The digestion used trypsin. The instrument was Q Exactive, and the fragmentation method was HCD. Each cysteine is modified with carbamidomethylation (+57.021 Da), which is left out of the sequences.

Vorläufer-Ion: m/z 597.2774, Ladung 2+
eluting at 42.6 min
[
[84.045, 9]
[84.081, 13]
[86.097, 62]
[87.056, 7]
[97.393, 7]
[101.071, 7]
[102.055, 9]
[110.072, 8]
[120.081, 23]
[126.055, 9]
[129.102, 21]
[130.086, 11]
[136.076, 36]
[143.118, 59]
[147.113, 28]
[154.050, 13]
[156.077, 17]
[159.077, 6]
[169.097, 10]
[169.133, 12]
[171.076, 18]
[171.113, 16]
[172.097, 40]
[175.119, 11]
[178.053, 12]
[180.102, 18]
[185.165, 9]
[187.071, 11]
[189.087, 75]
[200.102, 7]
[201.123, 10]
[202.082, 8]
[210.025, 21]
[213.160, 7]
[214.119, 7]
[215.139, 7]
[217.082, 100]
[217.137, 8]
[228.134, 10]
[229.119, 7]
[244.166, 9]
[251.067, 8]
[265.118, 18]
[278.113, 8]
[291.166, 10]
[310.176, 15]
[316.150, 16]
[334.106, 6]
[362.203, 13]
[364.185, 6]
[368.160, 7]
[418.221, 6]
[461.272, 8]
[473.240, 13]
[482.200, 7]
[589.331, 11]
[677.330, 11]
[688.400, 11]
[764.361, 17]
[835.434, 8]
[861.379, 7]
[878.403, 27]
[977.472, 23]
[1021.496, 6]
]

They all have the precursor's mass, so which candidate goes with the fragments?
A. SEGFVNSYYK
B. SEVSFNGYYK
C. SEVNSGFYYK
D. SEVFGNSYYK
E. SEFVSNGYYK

It's C: SEVNSGFYYK.

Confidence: near certain, 99%
Fragment annotation:
217.082,b2
189.087,a2
136.076,imm. Y
147.113,y1
878.403,y7
120.081,imm. F
977.472,y8
129.102,y1-H2O
764.361,y6
316.150,b3
310.176,y2
84.081,imm. K-NH3
473.240,y3
130.086,y1-NH3
677.330,y5
102.055,imm. E
84.045,imm. E-H2O
368.160,int. GFY
87.056,imm. N
861.379,y7-NH3